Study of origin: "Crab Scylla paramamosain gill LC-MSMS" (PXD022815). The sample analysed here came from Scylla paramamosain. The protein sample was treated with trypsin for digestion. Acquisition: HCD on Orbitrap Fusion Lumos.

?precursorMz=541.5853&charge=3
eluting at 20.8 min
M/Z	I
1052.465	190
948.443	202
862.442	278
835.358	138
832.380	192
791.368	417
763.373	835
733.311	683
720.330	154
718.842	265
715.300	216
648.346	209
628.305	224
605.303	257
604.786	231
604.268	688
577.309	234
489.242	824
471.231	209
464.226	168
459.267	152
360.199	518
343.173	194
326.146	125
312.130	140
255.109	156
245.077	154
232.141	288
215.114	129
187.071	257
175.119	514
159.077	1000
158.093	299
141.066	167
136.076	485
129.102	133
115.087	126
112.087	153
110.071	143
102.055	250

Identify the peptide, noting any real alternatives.
DAIDRGYVEDEQGR
Est. probability: 99%

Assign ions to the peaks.
175.119  y1
232.141  y2
360.199  y3
489.242  y4
604.268  y5
733.311  y6
832.380  y7
1052.465  y9
604.786  y10++
718.842  y12++
187.071  b2
628.305  b6
791.368  b7
158.093  y1-NH3
215.114  y2-NH3
343.173  y3-NH3
471.231  y4-H2O
715.300  y6-H2O
159.077  a2
763.373  a7
245.077  ED internal
102.055  immonium E
112.087  immonium R-NH3
136.076  immonium Y

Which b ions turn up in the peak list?
b2, b6 and b7.

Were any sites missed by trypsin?
The number of missed sites is 1: after R5.